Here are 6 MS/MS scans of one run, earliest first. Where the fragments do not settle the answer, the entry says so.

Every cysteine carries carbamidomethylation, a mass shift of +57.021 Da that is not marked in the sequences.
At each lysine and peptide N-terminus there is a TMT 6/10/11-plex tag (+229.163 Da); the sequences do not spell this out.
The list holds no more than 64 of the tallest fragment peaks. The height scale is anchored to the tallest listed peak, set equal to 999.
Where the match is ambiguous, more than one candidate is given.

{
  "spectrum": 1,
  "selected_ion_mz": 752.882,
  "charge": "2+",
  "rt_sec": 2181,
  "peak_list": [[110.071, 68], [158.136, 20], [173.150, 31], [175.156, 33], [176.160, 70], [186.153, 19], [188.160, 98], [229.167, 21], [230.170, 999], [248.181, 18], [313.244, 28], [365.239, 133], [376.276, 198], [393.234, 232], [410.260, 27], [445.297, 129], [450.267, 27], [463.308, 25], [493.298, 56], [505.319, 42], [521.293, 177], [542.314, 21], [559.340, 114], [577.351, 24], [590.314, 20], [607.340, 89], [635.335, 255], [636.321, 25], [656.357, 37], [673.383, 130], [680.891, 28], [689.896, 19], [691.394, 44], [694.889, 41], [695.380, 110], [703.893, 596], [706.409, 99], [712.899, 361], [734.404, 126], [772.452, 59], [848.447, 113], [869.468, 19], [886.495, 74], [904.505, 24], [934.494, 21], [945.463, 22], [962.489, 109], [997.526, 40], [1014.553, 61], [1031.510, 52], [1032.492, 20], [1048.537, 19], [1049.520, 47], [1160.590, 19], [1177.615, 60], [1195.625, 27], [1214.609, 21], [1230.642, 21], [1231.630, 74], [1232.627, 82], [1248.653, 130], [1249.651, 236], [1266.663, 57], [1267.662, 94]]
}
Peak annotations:
- tag ion, 230.170
- precursor-H3PO4++, 703.893
- b3, 635.335
- b1, 393.234
- y1, 376.276
- b2, 521.293
- a1, 365.239
- y4-H3PO4, 673.383
- y2-H3PO4, 445.297
- b4, 734.404
- y3-H3PO4, 559.340
- b5, 848.447
- b6, 962.489
- a4, 706.409
- a3, 607.340
- y6-H3PO4, 886.495
- y7-H3PO4, 1014.553
- y5-H3PO4, 772.452
- a2, 493.298
- b7-H3PO4, 1031.510
- b6-NH3, 945.463
- a6, 934.494
Peptide call: YQNVNNS[Phospho]K, 99%

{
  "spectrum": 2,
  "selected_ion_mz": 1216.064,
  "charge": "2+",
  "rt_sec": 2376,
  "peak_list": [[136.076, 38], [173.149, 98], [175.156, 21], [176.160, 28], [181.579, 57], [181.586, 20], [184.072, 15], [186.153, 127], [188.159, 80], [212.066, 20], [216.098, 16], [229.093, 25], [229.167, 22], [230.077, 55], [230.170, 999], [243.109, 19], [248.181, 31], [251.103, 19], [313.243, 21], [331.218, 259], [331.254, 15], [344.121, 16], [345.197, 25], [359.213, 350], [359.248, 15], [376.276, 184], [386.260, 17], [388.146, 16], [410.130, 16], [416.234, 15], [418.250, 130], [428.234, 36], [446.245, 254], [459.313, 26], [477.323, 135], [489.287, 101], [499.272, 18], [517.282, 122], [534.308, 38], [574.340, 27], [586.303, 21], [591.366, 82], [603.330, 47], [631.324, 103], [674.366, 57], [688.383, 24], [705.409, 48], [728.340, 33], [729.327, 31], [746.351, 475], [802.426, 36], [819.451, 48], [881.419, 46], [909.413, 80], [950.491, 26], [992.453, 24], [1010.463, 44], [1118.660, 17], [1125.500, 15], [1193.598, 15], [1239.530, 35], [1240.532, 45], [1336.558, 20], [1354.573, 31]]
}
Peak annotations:
- tag ion, 230.170
- b5, 746.351
- b1, 359.213
- a1, 331.218
- b2, 446.245
- y1, 376.276
- y2, 477.323
- a2, 418.250
- b3, 517.282
- b4, 631.324
- a3, 489.287
- y3, 591.366
- b6, 909.413
- internal ND, 230.077
- y4, 705.409
- y5, 819.451
- a4, 603.330
- a6, 881.419
- b9 iso1, 1240.532
- b7, 1010.463
- immonium Y, 136.076
- b2-H2O, 428.234
- y5-NH3, 802.426
- b9, 1239.530
- b5-H2O, 728.340
- b5-NH3, 729.327
- y3-NH3, 574.340
- y2-H2O, 459.313
- y6, 950.491
- internal NN, 229.093
- b7-H2O, 992.453
- y4-NH3, 688.383
- b10-NH3, 1336.558
- internal NQ, 243.109
- b3-H2O, 499.272
- internal SAND, 388.146
- internal NDN, 344.121
- internal TN, 216.098
- y1-NH3, 359.248
Peptide call: ESANDYTNDNQMNNNTK, 99%

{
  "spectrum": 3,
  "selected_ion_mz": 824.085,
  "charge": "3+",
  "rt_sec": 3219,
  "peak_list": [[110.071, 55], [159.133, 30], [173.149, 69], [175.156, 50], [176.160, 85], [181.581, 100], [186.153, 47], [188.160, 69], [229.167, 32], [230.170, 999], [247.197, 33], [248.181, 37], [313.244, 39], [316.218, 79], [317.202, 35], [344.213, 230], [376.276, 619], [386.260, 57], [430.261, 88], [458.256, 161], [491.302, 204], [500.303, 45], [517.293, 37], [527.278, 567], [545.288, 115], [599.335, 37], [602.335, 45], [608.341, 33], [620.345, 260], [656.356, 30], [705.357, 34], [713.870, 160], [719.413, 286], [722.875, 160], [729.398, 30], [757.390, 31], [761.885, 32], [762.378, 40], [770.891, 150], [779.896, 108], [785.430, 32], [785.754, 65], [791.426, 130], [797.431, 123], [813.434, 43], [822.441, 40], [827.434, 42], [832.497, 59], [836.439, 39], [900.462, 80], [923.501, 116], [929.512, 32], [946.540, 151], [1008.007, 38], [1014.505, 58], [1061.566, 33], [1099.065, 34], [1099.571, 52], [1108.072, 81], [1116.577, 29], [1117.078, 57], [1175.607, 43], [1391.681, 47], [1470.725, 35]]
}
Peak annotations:
- tag ion, 230.170
- y1, 376.276
- b3-H3PO4, 527.278
- y4, 719.413
- y3, 620.345
- b1, 344.213
- y2, 491.302
- b2, 458.256
- b9-H3PO4++, 713.870
- y6, 946.540
- b10-H3PO4++, 770.891
- precursor-H3PO4+++, 791.426
- y12++, 923.501
- a2, 430.261
- internal PKSEND, 900.462
- a1, 316.218
- y5, 832.497
- y10, 1391.681
- y3-H2O, 602.335
- y8, 1175.607
- b11-H3PO4++, 827.434
- b7-H3PO4++, 599.335
- y7, 1061.566
- internal PKSEN, 785.430
- y6-NH3, 929.512
- b8-H3PO4++, 656.356
Peptide call: NNS[Phospho]PKSENDNIVEDK, 90%; alternatively NNSPKS[Phospho]ENDNIVEDK, 10%
Positional isomers that this scan does not fully resolve.

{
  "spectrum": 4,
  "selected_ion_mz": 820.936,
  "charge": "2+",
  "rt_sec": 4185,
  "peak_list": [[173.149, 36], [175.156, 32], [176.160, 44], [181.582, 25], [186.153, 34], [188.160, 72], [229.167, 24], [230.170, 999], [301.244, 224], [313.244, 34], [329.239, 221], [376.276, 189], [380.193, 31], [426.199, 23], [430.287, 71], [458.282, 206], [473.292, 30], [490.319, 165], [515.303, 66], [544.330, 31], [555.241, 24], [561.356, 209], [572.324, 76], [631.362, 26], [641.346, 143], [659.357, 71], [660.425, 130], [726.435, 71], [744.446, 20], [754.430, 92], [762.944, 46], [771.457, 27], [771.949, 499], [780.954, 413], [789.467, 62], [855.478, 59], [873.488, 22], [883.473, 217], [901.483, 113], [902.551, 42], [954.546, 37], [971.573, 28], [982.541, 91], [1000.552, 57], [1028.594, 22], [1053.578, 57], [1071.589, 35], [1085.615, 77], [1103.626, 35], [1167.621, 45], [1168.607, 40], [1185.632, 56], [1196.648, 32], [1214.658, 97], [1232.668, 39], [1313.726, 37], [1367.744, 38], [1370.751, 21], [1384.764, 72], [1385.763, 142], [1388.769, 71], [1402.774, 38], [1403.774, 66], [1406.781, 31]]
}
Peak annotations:
- tag ion, 230.170
- precursor-H3PO4++, 771.949
- a1, 301.244
- b1, 329.239
- b7-H3PO4, 883.473
- y3, 561.356
- b2, 458.282
- y1, 376.276
- y2, 490.319
- b5-H3PO4, 641.346
- y4, 660.425
- y10-H3PO4, 1214.658
- b6-H3PO4, 754.430
- b8-H3PO4, 982.541
- y9-H3PO4, 1085.615
- b4, 572.324
- a2, 430.287
- b3, 515.303
- y5, 789.467
- b9-H3PO4, 1053.578
- b10-H3PO4, 1167.621
- y6, 902.551
- y3-NH3, 544.330
- y2-NH3, 473.292
- y7-H3PO4, 971.573
- y5-H2O, 771.457
- y8-H3PO4, 1028.594
Peptide call: VEGGS[Phospho]LEVANK, 99%

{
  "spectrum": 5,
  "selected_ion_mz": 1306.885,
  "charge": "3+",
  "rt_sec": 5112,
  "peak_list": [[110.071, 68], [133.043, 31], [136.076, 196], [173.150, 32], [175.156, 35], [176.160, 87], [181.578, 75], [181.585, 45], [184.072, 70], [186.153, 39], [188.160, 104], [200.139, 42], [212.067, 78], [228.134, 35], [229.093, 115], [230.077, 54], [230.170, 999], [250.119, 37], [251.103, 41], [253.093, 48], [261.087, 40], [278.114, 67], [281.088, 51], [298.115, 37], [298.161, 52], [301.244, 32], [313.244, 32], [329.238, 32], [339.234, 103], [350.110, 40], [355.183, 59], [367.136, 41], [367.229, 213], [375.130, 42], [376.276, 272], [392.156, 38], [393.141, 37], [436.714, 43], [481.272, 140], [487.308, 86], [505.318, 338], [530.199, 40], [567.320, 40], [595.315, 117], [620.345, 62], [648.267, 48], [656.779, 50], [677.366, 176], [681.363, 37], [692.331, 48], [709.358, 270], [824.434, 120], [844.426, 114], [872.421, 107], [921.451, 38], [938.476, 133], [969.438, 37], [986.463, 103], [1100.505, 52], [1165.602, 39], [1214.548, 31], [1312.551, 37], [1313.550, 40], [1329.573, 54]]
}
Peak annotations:
- tag ion, 230.170
- y2, 505.318
- y1, 376.276
- b4, 709.358
- b1, 367.229
- immonium Y, 136.076
- y4, 677.366
- b2, 481.272
- y6, 938.476
- y5, 824.434
- b3, 595.315
- internal NN, 229.093
- a5, 844.426
- b5, 872.421
- a1, 339.234
- b6, 986.463
- y2-H2O, 487.308
- immonium H, 110.071
- internal NY, 278.114
- y3, 620.345
- b4++, 355.183
- b9, 1329.573
- internal ND, 230.077
- b3++, 298.161
- b7, 1100.505
- b9-NH3++, 656.779
- b4-NH3, 692.331
- b5++, 436.714
- internal NI-CO, 200.139
- b9-NH3 iso1, 1313.550
- a3, 567.320
- y8, 1165.602
- internal NNY, 392.156
- y6-NH3, 921.451
- a4, 681.363
- internal NDY, 393.141
- b6-NH3, 969.438
- b9-NH3, 1312.551
- internal NY-CO, 250.119
- internal NI, 228.134
- immonium C(cam), 133.043
- b8, 1214.548
Peptide call: HNNNYNNNDYNNICSS[Phospho]NNYDNINFGDEK, 25%; alternatively HNNNYNNNDYNNICS[Phospho]SNNYDNINFGDEK, 25%; alternatively HNNNYNNNDY[Phospho]NNICSSNNYDNINFGDEK, 25%; alternatively HNNNYNNNDYNNICSSNNY[Phospho]DNINFGDEK, 20%
Positional isomers that this scan does not fully resolve.

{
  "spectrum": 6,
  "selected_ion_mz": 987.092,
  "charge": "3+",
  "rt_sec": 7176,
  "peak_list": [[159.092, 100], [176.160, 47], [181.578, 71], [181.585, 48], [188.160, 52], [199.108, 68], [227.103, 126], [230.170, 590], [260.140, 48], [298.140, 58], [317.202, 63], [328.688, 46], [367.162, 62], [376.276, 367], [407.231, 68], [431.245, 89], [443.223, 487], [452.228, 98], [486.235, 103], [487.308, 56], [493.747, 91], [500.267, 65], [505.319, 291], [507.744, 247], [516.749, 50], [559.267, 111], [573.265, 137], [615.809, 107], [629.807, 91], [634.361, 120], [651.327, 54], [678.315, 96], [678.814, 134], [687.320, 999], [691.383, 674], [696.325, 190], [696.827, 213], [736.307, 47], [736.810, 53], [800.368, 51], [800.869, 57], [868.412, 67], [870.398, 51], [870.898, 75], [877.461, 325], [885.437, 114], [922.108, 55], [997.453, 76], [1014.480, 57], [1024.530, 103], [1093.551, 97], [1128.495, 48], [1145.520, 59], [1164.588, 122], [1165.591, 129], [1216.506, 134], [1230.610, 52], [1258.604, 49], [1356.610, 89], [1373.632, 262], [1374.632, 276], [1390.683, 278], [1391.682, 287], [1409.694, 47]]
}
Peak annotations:
- b10-H3PO4++, 687.320
- y4, 691.383
- tag ion, 230.170
- b6-H3PO4++, 443.223
- y1, 376.276
- y5, 877.461
- y2, 505.319
- y10-H3PO4 iso1, 1391.682
- y10-H3PO4, 1390.683
- b10-H3PO4 iso1, 1374.632
- b10-H3PO4, 1373.632
- b7-H3PO4++, 507.744
- b8-H3PO4++, 573.265
- y8-H3PO4 iso1, 1165.591
- internal PE, 227.103
- y8-H3PO4, 1164.588
- y3, 634.361
- b6-H3PO4, 885.437
- y6, 1024.530
- immonium W, 159.092
- y7-H3PO4, 1093.551
- b9-H3PO4++, 629.807
- b2, 431.245
- y15-H3PO4++, 997.453
- internal PE-CO, 199.108
- b3-H3PO4, 500.267
- b1, 317.202
- b8-H3PO4, 1145.520
- internal PEA, 298.140
- b7-H3PO4, 1014.480
- b12-H3PO4++ iso1, 800.869
- y2-H2O, 487.308
- b10++ iso1, 736.810
- b12-H3PO4++, 800.368
- b9-H3PO4, 1258.604
- b10++, 736.307
- b4-H3PO4++, 328.688
Peptide call: SNS[Phospho]RNDEMLDPEAS[Phospho]FWGEEK, 98%

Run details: The sample was sourced from Plasmodium falciparum 3D7. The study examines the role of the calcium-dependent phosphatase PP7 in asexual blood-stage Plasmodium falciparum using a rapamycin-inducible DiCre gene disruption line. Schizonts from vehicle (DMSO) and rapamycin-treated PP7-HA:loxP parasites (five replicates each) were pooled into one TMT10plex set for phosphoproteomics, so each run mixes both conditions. Sample conditions: strain: 3D7 DiCre PP7-HA:loxP; material: schizonts (saponin-lysed parasite pellet); medium: RPMI 1640 with Albumax II in human erythrocytes; extract: SMOAC phosphopeptide enrichment, basic reversed-phase fractionation; tmt channels: vehicle (DMSO) vs rapamycin-induced PP7 disruption, 5 each; fraction: fraction 4. Proteolysis was carried out with trypsin. Run on Orbitrap Eclipse, fragmented with HCD.